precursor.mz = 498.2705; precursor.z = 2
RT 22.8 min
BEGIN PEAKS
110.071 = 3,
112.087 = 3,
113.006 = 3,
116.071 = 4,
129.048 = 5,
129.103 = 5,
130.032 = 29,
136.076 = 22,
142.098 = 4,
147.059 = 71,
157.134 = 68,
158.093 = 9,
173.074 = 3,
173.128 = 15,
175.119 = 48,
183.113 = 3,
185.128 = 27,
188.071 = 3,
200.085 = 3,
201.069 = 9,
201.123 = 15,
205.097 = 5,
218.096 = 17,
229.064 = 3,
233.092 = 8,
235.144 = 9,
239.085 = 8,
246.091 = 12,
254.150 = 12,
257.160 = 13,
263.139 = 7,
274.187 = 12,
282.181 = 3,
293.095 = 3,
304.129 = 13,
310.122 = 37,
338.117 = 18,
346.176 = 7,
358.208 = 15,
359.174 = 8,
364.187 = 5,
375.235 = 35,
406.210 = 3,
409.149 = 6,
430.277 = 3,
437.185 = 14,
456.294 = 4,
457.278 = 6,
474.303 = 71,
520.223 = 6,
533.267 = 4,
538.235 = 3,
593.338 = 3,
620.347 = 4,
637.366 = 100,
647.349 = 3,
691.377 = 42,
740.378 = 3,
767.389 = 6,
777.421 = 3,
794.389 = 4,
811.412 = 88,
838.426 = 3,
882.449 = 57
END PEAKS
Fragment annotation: 112.087 imm R-NH3; 136.076 imm Y; 157.134 a2; 158.093 y1-NH3; 173.128 VT-CO internal; 175.119 y1; 183.113 VT-H2O internal; 185.128 b2; 201.123 VT internal; 218.096 AC[Propionamide]-CO internal; 235.144 YV-CO internal; 246.091 AC[Propionamide] internal; 257.160 y2-NH3; 263.139 YV internal; 274.187 y2; 310.122 C[Propionamide]Y-CO internal; 338.117 C[Propionamide]Y internal; 346.176 YVT-H2O internal; 358.208 y3-NH3; 359.174 b3; 364.187 YVT internal; 375.235 y3; 406.210 y6²⁺; 437.185 C[Propionamide]YV internal; 456.294 y4-H2O; 457.278 y4-NH3; 474.303 y4; 538.235 C[Propionamide]YVT internal; 637.366 y5; 794.389 y6-NH3; 811.412 y6; 882.449 y7
Peptide call: IAC[Propionamide]YVTVR (0.90)
Chemical formula: C44H74N12O12S
Explained intensity: 73%
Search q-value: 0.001
Observed mass: 994.526 Da
Residues the ladder does not order: none

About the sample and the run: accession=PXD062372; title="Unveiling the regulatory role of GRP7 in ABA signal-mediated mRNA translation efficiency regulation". The biological source of the sample is Arabidopsis thaliana. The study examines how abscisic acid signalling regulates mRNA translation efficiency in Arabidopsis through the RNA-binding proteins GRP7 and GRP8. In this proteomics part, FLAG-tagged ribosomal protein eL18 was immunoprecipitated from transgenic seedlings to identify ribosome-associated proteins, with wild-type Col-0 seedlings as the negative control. The sample: material: seedlings, 3 days old; strain: Col-0; genotype: pACTIN2::FLAG-eL18y transgenic; extract: anti-FLAG immunoprecipitate; method: in-gel digest, nanoLC-MS/MS Q Exactive. Protein digestion was performed with trypsin. Dissociation method: HCD.